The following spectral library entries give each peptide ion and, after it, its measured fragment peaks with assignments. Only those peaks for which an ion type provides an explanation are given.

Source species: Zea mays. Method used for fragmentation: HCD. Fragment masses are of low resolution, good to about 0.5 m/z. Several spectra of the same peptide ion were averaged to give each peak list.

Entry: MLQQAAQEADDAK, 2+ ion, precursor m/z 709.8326
```text
130.2 ... 14 <y1-NH3>
147.2 ... 31 <y1>
200.2 ... 17 <y2-H2O>
217.2 ... 98 <a2>
245.2 ... 27 <b2>
333.3 ... 29 <y3>
373.3 ... 33 <b3>
448.3 ... 28 <y4>
501.4 ... 15 <b4>
519.5 ... 36 <y5>
572.4 ... 20 <b5>
630.4 ... 20 <y6-H2O>
648.4 ... 46 <y6>
649.5 ... 12 <y6 isotope>
776.5 ... 31 <y7>
847.5 ... 100 <y8>
848.5 ... 23 <y8 isotope>
918.5 ... 93 <y9>
919.6 ... 34 <y9 isotope>
1028.6 ... 12 <y10-H2O>
1046.6 ... 36 <y10>
1047.5 ... 18 <y10 isotope>
1157.6 ... 28 <y11-NH3>
1158.6 ... 12 <y11-NH3 isotope>
1174.6 ... 16 <y11>
```
Match confidence: high, 99%

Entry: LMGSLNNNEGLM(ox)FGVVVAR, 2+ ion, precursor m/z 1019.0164
```text
175.1 ... 40 <y1>
217.2 ... 34 <a2>
245.2 ... 17 <b2>
246.2 ... 63 <y2>
302.2 ... 18 <b3>
327.3 ... 21 <y3-H2O>
345.3 ... 67 <y3>
371.3 ... 45 <b4-H2O>
389.3 ... 24 <b4>
444.4 ... 71 <y4>
445.4 ... 17 <y4 isotope>
474.4 ... 16 <a5>
543.5 ... 18 <y5>
582.5 ... 18 <y6-H2O>
600.5 ... 74 <y6>
601.4 ... 14 <y6 isotope>
712.4 ... 17 <b7-H2O>
747.6 ... 64 <y7>
748.5 ... 25 <y7 isotope>
894.6 ... 53 <y8>
895.8 ... 14 <y8 isotope>
1007.7 ... 20 <y9>
1008.8 ... 16 <y9 isotope>
1064.7 ... 100 <y10>
1065.7 ... 26 <y10 isotope>
1175.7 ... 16 <y11-H2O>
1193.7 ... 42 <y11>
1307.8 ... 29 <y12>
1308.8 ... 14 <y12 isotope>
1421.8 ... 32 <y13>
1423.0 ... 19 <y13 isotope>
1535.9 ... 30 <y14>
```
Match confidence: high, 99%